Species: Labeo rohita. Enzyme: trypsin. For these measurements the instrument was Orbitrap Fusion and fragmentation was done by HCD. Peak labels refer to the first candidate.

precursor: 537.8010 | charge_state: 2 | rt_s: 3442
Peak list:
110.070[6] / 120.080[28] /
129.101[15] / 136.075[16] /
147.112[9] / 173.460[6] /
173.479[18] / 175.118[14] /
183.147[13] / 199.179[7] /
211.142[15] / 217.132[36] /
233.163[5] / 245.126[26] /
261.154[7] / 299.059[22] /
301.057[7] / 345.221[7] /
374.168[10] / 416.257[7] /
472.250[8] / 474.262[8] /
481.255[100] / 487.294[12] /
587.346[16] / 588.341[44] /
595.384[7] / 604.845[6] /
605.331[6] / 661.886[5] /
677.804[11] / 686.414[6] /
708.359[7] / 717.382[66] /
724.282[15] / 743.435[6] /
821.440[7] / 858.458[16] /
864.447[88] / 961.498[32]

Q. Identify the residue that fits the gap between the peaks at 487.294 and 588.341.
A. Spacing 101.047 -> threonine (T), residue mass 101.048.

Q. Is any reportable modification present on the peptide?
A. No, none to report.

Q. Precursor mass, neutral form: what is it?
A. With 1.00728 as the proton mass, (m/z − 1.00728) × 2 = 1073.587 Da.

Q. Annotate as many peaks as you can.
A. 120.080 (imm(F)); 175.118 (y1); 183.147 (a2); 211.142 (b2); 217.132 (internal PF-CO); 245.126 (internal PF); 374.168 (internal PFE); 416.257 (y3); 472.250 (y8-H2O++); 481.255 (y8++); 487.294 (y4); 588.341 (y5); 717.382 (y6); 864.447 (y7); 961.498 (y8)

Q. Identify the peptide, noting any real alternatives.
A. IPFETAIQR
Probability: 0.99
Alternatives: none

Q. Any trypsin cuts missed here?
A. No site was missed.

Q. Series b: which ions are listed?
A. b2.